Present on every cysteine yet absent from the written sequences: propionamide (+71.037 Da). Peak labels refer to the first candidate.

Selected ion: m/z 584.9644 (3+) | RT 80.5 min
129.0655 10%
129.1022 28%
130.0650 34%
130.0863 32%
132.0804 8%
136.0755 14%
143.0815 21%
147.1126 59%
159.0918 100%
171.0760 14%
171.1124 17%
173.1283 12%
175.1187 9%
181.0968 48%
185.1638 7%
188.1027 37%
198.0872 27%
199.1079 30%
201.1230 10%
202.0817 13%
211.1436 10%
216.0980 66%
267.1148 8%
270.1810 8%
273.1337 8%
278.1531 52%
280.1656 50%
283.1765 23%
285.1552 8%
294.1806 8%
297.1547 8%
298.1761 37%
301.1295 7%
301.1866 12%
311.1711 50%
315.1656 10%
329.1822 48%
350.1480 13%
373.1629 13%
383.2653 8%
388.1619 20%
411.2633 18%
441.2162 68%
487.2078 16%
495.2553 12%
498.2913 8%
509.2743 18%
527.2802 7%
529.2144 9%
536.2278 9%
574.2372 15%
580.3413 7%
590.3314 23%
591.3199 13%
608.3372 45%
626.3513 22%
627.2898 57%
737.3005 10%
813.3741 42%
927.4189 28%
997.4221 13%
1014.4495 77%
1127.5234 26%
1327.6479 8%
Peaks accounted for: 147.1126 is y1; 278.1531 is y2; 441.2162 is y3; 627.2898 is y4; 813.3741 is y5; 927.4189 is y6; 1014.4495 is y7; 1127.5234 is y8; 1327.6479 is y10; 216.0980 is b2; 329.1822 is b3; 527.2802 is b5; 626.3513 is b6; 129.1022 is y1-H2O; 130.0863 is y1-NH3; 997.4221 is y7-NH3; 198.0872 is b2-H2O; 311.1711 is b3-H2O; 509.2743 is b5-H2O; 608.3372 is b6-H2O; 188.1027 is a2; 301.1866 is a3; 171.1124 is int. PT-CO; 173.1283 is int. TV-CO; 181.0968 is int. PT-H2O; 199.1079 is int. PT; 201.1230 is int. TV; 202.0817 is int. SN; 211.1436 is int. LP; 273.1337 is int. NW-CO; 280.1656 is int. PTV-H2O; 297.1547 is int. ISN-H2O; 298.1761 is int. PTV; 301.1295 is int. NW; 315.1656 is int. ISN; 350.1480 is int. WY; 373.1629 is int. WW; 388.1619 is int. SNW; 487.2078 is int. NWW; 498.2913 is int. PTVIS; 536.2278 is int. WWY; 574.2372 is int. SNWW; 136.0755 is imm. Y; 159.0918 is imm. W
Peptide candidates: {"NTLPTVISNWWYMK": "secure"}
Precursor error: +0.5 ppm
Protein's organism: Bos taurus
Residues the ladder does not order: N1-T2

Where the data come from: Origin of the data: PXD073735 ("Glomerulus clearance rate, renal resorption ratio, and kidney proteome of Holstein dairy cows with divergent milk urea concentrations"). Organism: Bos taurus. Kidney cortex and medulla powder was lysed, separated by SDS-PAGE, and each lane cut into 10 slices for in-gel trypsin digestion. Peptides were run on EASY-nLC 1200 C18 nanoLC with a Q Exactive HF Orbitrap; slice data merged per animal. Sample details: strain: German Holstein; material: kidney cortex and medulla; medium: total mixed ration, 15% crude protein. The digestion used trypsin. MS instrument: Q Exactive HF.